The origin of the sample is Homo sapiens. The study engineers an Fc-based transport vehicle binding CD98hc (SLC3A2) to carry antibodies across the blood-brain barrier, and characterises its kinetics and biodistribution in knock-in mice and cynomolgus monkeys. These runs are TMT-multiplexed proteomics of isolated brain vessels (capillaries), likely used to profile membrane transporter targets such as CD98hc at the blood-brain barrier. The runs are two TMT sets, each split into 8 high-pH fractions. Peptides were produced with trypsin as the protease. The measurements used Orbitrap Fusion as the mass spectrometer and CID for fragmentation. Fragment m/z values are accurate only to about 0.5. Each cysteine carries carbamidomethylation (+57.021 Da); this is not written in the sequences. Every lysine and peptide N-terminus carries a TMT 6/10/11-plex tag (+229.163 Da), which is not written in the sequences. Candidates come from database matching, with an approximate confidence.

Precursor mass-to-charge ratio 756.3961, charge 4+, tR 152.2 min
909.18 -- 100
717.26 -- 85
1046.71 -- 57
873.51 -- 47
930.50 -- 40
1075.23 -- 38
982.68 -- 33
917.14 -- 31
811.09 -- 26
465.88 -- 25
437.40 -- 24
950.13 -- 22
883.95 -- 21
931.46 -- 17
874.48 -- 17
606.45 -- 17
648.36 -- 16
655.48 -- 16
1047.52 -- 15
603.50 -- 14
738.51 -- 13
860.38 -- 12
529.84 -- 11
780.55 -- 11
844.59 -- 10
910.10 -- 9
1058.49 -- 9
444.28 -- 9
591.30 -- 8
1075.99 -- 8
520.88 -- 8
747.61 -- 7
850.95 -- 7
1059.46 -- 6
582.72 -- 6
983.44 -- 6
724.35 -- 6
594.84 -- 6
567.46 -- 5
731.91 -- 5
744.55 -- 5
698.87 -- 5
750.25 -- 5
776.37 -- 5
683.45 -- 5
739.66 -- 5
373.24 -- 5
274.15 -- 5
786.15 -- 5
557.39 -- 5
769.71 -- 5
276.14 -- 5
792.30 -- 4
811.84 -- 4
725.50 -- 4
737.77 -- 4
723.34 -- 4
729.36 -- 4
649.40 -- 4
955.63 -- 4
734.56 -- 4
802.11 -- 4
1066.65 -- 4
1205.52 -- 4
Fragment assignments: 274.15 [y2 +VR]; 373.24 [y3 +V]; 444.28 [y4 +A]; 591.30 [y5 +F]; 648.36 [y6 +G]; 776.37 [y7 +Q]; 873.51 [y8 +P]; 437.40 [y8²⁺]; 930.50 [y9 +G]; 465.88 [y9²⁺]; 1058.49 [y10 +Q]; 529.84 [y10²⁺]; 1205.52 [y11 +F]; 603.50 [y11²⁺]; 731.91 [y13²⁺ +WA]; 683.45 [b4]; 909.18 [b14²⁺]; 982.68 [b15²⁺ +F]; 1046.71 [b16²⁺ +Q]; 1075.23 [b17²⁺ +G]; 655.48 [a4]; 780.55 [b5 or b12²⁺]; 649.40 [y6 isotope]; 874.48 [y8 isotope]; 931.46 [y9 isotope]; 1059.46 [y10 isotope]
Possible sequences:
  VILQPDVHPGNCWAFQGPQGFAVVR with an M+1 precursor - likely
  VILQPDVHPGN(deam)CWAFQGPQGFAVVR - unlikely
The extra dalton could be deamidation or an isotope peak.
Neutral mass: 3021.555 Da (M+1 peak)